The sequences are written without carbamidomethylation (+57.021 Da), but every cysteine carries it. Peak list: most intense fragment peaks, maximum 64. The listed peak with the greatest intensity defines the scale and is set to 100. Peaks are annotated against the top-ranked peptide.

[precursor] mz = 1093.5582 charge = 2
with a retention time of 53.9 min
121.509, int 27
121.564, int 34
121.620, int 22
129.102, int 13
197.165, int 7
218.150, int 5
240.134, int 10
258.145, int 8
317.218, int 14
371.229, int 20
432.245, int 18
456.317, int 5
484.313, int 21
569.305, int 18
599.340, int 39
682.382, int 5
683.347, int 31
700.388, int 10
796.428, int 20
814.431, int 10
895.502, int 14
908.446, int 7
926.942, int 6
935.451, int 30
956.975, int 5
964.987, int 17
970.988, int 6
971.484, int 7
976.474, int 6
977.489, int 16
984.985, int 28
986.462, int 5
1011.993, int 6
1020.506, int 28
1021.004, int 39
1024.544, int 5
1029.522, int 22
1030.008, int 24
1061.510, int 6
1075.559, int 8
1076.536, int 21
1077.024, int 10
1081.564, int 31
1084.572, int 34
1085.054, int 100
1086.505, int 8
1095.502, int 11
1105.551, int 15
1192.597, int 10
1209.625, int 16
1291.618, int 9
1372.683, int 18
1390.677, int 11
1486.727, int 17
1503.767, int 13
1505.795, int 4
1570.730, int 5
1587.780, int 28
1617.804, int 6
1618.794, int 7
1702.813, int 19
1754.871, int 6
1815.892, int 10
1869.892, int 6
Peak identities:
* 218.15 = y2 +AK
* 317.22 = y3 +V
* 432.25 = y4 +D
* 569.31 = y5 +H
* 683.35 = y6 +N
* 796.43 = y7 +I
* 895.50 = y8 +V
* 1024.54 = y9 +E
* 1081.56 = y10 +G
* 1209.63 = y11 +Q
* 1372.68 = y12 +Y
* 1486.73 = y13 +N
* 1587.78 = y14 +T
* 1702.81 = y15 +D
* 1815.89 = y16 +L
* 908.45 = y16++
* 964.99 = y17++ +I
* 258.15 = b2 +KE
* 371.23 = b3 +I
* 484.31 = b4 +L
* 599.34 = b5 +D
* 700.39 = b6 +T
* 814.43 = b7 +N
* 977.49 = b8 +Y
* 1105.55 = b9 +Q
* 1291.62 = b11 +GE
* 1390.68 = b12 +V
* 1503.77 = b13 +I
* 1617.80 = b14 +N
* 1754.87 = b15 +H
* 1869.89 = b16 +D
* 935.45 = b16++
* 984.99 = b17++ +V
* 1020.51 = b18++ +A
* 129.10 = y1-H2O
* 1192.60 = y11-NH3
* 1021.00 = y18-NH3++
* 240.13 = b2-H2O
* 682.38 = b6-H2O
* 926.94 = b16-NH3++
* 976.47 = b17-NH3++
* 1011.99 = b18-NH3++
* 456.32 = a4
* 1085.05 = precursor-NH3++
* 1618.79 = b14 isotope
Candidates, best first:
- KEILDTNYQGEVINHDVAK (confidence 99%)
Monoisotopic mass: 2185.1015 Da
Mass error: +0.2 ppm
Bonds covered: 17 of 18
Residues whose order the peaks leave open: K1-E2

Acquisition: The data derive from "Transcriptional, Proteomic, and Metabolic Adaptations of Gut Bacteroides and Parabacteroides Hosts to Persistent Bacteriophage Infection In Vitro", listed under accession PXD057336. Protein cleavage by trypsin. Note that the data were acquired on Orbitrap Exploris 480 with HCD fragmentation.